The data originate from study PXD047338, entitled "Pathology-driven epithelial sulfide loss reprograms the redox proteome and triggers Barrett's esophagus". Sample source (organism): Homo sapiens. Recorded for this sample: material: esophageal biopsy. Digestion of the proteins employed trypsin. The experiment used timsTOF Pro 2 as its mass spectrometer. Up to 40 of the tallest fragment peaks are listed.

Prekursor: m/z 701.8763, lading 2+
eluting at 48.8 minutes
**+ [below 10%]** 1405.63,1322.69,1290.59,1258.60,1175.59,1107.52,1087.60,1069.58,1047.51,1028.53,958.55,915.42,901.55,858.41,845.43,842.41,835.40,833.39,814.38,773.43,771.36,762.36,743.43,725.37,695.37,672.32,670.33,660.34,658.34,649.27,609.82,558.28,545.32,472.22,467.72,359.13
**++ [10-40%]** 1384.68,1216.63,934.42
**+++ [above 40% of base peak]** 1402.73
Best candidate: SVEEGKIDGIIDK
Match confidence: 99%
Modifications: none
Cleavages seen: 8 of 12
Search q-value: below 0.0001
Precursor neutral mass: 1401.738 Da
Marked peaks: y5 = 545.32; y7 = 773.43; y8 = 901.55; y9 = 958.55; y10 = 1087.60; y11 = 1216.63; b8 = 858.41; b9 = 915.42; b10 = 1028.53; y10-H2O = 1069.58; b7-H2O = 725.37; precursor = 1402.73